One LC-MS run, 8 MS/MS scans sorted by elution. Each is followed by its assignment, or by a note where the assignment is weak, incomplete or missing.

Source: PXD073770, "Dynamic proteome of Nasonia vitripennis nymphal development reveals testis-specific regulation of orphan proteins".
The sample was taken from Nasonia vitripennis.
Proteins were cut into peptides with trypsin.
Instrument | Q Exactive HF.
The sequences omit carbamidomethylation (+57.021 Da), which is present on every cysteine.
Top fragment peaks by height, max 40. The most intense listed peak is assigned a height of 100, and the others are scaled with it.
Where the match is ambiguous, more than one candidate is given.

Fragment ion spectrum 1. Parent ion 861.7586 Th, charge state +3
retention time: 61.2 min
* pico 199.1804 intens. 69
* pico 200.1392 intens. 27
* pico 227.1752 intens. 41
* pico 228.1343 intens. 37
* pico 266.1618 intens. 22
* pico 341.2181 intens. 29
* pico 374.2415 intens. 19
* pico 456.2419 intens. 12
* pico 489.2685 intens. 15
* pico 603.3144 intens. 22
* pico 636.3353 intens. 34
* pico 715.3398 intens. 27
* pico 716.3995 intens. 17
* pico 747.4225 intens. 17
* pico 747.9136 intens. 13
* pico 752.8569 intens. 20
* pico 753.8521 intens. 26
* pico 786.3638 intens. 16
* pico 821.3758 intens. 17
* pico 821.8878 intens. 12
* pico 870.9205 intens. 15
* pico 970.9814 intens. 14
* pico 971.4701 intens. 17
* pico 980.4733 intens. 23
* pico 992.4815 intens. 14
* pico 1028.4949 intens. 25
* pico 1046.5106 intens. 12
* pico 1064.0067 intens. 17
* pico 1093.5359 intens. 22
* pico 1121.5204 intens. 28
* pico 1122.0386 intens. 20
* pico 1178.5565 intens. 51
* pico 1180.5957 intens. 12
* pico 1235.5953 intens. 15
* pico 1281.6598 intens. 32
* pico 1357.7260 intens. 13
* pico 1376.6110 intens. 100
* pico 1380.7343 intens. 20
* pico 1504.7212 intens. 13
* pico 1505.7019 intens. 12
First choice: ILNDADTVVHKPGTSFGDYFTER isolated at M+1
How sure: 90%
Elemental formula: C115H172N30O38 | Explained intensity: 58% | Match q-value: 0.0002 | Taxon: Nasonia vitripennis | Precursor neutral mass: 2582.254 Da (M+1 peak)
Assignments:
199.1804	a2+
200.1392	int LN-CO
227.1752	b2+
228.1343	int LN
266.1618	int HK
341.2181	b3+
456.2419	b4+
715.3398	y5+
752.8569	y13++
821.3758	y14++
870.9205	y15++
970.9814	y17++
1028.4949	y18++
1064.0067	y19++
1121.5204	y20++
1178.5565	y21++
1376.6110	y12+
1504.7212	y13+

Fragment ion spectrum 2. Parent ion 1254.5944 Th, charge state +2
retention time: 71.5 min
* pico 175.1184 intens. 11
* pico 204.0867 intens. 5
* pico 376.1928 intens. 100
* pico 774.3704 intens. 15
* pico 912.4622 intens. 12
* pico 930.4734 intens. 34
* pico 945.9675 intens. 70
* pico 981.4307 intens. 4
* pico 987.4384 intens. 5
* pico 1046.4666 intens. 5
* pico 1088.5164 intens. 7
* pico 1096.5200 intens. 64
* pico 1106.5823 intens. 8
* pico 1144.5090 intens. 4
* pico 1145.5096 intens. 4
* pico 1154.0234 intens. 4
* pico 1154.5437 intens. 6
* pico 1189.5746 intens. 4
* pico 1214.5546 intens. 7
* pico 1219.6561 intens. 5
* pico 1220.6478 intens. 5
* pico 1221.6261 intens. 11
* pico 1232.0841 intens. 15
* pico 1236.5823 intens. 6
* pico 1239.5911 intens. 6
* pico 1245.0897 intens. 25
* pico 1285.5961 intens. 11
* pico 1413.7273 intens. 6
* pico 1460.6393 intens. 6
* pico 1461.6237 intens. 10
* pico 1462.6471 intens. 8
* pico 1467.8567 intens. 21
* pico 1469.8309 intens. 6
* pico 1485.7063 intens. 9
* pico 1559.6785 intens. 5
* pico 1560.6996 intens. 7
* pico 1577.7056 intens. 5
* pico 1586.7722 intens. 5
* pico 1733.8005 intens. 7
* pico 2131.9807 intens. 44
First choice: VTDWDSTSITVAWDRPVSDGGSR isolated at M+1
How sure: 90%
Elemental formula: C107H163N31O39 | Explained intensity: 72% | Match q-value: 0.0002 | Precursor neutral mass: 2507.174 Da (M+1 peak)
Assignments:
175.1184	y1+
376.1928	y4+
774.3704	y8+
912.4622	y9-H2O+
930.4734	y9+
945.9675	y18++
987.4384	b9-H2O+
1096.5200	y20++
1145.5096	y21-NH3++
1154.0234	y21++
1214.5546	y11-NH3+
1245.0897	prec-H2O++
1285.5961	y12-NH3+
1485.7063	y14-NH3+
1577.7056	b14+
1733.8005	b15+
2131.9807	b19+

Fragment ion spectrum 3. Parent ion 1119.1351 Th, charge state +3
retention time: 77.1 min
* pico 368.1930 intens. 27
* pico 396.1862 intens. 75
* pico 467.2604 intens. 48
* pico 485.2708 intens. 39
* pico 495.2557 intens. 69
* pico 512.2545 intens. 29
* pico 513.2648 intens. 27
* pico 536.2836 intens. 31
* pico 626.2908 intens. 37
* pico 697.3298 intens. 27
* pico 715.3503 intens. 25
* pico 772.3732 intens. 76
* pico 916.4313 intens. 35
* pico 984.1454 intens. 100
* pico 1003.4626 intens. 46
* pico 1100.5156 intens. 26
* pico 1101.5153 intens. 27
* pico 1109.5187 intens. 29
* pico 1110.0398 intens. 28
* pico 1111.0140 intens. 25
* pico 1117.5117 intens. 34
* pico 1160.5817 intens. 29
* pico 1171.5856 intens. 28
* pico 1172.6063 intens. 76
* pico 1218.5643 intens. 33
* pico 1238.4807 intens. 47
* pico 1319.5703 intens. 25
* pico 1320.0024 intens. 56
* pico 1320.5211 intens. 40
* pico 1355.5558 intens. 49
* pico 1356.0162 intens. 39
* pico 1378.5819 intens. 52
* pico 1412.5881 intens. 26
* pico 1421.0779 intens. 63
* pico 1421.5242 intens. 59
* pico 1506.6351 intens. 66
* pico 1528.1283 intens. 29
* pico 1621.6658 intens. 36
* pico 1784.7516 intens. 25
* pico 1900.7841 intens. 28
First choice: EGLGGVMAYTIDMDDYDGACTNSGSPYHNNK isolated at M+3
How sure: 90%
Elemental formula: C139H206N38O53S3 | Explained intensity: 44% | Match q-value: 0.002 | Taxon: Nasonia vitripennis | Precursor neutral mass: 3354.383 Da (M+3 peak)
Assignments:
396.1862	b5-H2O+
485.2708	a6+
495.2557	b6-H2O+
512.2545	y4+
513.2648	b6+
626.2908	b7-H2O+
697.3298	b8-H2O+
715.3503	b8+
772.3732	y6+
916.4313	y8+
1003.4626	y9+
1117.5117	y10+
1218.5643	y11+
1378.5819	y12+
1506.6351	y14+
1621.6658	y15+
1784.7516	y16+

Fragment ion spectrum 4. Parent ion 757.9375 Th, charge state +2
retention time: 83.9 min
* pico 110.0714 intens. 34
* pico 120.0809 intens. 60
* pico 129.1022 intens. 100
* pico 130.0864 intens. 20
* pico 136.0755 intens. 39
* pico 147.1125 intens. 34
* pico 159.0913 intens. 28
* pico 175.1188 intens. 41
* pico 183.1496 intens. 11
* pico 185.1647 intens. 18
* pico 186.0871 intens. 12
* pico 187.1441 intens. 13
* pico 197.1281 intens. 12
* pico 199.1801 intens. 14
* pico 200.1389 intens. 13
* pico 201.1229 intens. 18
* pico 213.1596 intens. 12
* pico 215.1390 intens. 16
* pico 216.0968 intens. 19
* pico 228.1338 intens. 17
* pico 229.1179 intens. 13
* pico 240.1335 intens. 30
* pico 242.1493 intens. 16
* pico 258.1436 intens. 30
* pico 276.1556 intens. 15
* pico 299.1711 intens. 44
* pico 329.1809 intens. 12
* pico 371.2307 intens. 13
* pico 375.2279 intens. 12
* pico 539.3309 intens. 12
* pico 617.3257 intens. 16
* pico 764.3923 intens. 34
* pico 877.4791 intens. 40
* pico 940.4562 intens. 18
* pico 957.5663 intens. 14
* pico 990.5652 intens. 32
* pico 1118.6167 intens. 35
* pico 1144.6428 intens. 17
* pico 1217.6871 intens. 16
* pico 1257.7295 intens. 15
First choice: KELWDILQLVEK isolated at M+1
How sure: 99%
Elemental formula: C71H116N16O20 | Explained intensity: 31% | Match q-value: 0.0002 | Precursor neutral mass: 1513.860 Da (M+1 peak)
Assignments:
129.1022	y1-H2O+
130.0864	y1-NH3+
147.1125	y1+
159.0913	W immonium
240.1335	b2-H2O+
258.1436	b2+
276.1556	y2+
371.2307	b3+
375.2279	y3+
957.5663	y8+

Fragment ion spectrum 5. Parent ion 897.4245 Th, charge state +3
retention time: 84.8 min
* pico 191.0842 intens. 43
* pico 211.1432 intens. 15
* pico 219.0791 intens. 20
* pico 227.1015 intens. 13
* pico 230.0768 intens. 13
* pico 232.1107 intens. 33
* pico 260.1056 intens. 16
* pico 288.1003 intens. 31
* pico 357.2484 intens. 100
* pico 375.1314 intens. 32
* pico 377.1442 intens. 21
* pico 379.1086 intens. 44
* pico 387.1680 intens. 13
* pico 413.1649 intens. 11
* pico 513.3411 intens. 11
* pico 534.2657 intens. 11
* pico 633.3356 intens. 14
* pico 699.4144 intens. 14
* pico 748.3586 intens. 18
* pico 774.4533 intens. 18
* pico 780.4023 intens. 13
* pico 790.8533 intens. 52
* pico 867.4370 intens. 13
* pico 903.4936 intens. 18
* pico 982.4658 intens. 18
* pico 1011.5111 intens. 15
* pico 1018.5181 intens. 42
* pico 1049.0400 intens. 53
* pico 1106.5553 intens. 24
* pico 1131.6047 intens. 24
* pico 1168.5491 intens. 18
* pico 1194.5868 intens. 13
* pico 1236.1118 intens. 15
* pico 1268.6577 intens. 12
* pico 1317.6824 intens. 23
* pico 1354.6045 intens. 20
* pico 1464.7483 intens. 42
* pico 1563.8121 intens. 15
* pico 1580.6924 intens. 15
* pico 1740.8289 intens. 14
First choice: SMCVDPLEGHVFWIDEGGFGVPIK isolated at M+1
How sure: 90%
Elemental formula: C123H181N29O35S2 | Explained intensity: 67% | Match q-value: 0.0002 | Taxon: Nasonia vitripennis | Precursor neutral mass: 2689.252 Da (M+1 peak)
Assignments:
191.0842	a2+
211.1432	int PL
219.0791	b2+
232.1107	int CV-CO
260.1056	int CV
357.2484	y3+
375.1314	int CVD
379.1086	b3+
513.3411	y5+
534.2657	int PLEGH
633.3356	int PLEGHV
774.4533	y8+
903.4936	y9+
1018.5181	y10+
1049.0400	y19++
1106.5553	y20++
1131.6047	y11+
1236.1118	y22++
1317.6824	y12+
1354.6045	b12-H2O+
1464.7483	y13+
1563.8121	y14+

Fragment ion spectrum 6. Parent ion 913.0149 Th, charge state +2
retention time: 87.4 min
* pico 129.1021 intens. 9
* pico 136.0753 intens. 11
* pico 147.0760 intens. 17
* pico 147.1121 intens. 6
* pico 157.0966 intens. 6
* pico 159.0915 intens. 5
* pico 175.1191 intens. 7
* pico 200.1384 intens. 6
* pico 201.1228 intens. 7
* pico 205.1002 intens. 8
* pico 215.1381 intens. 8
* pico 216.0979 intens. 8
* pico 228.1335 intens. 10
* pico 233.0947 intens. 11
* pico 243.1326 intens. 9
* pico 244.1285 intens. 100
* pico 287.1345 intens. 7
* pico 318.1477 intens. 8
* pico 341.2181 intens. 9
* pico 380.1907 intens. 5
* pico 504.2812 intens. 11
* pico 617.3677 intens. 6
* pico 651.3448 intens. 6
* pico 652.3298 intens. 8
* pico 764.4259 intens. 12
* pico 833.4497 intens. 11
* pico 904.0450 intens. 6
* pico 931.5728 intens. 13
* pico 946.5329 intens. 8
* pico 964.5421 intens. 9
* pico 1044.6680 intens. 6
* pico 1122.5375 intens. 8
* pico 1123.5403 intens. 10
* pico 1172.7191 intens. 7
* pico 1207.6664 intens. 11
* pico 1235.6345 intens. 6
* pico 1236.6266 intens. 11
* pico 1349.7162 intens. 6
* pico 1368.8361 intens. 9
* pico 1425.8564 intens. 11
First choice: QVIYLPPGQGTLLSLPQ isolated at M+1
How sure: 50%
Lower-ranked matches: VQIYLPPGQGTLLSLPQ isolated at M+1 (10%)
The peaks leave doubt about the order of one residue pair.
Precursor neutral mass: 1824.015 Da (M+1 peak)
Assignments for the first candidate:
136.0753	Y immonium
147.0760	y1+
200.1384	a2+
201.1228	int LS
215.1381	int TL
228.1335	b2+
244.1285	y2+
287.1345	int QGT
341.2181	b3+
380.1907	int PPGQ
504.2812	b4+
617.3677	b5+
1207.6664	y12+

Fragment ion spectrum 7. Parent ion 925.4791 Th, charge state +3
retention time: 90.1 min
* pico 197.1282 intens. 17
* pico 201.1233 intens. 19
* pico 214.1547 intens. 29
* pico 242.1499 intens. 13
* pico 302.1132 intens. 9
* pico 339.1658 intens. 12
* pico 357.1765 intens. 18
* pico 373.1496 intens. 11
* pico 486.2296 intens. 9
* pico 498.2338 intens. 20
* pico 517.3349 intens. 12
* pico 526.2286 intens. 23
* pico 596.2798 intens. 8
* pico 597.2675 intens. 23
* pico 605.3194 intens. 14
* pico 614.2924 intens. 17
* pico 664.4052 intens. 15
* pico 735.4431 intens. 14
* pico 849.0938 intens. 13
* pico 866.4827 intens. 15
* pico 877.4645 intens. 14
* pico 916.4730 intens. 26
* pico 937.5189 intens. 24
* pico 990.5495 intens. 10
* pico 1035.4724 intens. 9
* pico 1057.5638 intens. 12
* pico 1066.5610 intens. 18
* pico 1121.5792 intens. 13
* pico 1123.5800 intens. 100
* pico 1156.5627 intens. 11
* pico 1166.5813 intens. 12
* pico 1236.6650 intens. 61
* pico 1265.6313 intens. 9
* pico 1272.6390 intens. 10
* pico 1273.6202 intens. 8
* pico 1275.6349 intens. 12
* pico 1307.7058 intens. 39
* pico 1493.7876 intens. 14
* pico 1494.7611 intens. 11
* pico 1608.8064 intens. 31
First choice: WFAPSLEPINFPVWDNGSSLANALK isolated at M+1
How sure: 30%
Lower-ranked matches: WFAPSLEPIN[Deamidated]FPVWDNGSSLANALK (20%)
The extra dalton could be deamidation or an isotope peak.
Precursor neutral mass: 2773.415 Da (M+1 peak)
Assignments for the first candidate:
1275.6349	y12+

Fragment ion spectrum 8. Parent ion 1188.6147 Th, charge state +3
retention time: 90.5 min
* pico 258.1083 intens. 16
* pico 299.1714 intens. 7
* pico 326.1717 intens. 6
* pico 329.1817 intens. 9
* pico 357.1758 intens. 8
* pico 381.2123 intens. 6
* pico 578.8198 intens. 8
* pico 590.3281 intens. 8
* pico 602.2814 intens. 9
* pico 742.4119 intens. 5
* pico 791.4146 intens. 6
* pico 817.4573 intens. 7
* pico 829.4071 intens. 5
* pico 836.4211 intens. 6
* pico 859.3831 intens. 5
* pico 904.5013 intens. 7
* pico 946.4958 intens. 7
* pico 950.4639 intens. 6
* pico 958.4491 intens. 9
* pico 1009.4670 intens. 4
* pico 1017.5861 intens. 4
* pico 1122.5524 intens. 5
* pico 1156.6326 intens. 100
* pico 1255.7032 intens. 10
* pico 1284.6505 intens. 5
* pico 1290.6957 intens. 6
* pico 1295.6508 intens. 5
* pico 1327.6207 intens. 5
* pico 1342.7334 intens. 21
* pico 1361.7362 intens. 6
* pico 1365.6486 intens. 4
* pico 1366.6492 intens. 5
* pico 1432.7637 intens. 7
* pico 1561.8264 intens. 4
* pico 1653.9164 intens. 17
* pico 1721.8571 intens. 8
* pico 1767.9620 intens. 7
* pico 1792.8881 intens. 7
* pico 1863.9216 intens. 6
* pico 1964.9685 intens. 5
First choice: AADVPVEFEPYFLSEVNPTLSVPLEQVSGSIAR isolated at M+3
How sure: 90%
Elemental formula: C162H250N38O52 | Explained intensity: 67% | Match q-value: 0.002 | Taxon: Nasonia vitripennis | Precursor neutral mass: 3562.822 Da (M+3 peak)
Assignments:
258.1083	b3+
326.1717	int PVE
329.1817	a4+
357.1758	b4+
578.8198	y11++
590.3281	y6+
602.2814	int PVEFE
817.4573	y8+
829.4071	b8+
946.4958	y9+
958.4491	b9+
1156.6326	y11+
1255.7032	y12+
1342.7334	y13+
1365.6486	b12+
1366.6492	b12+ M+1
1653.9164	y16+
1767.9620	y17+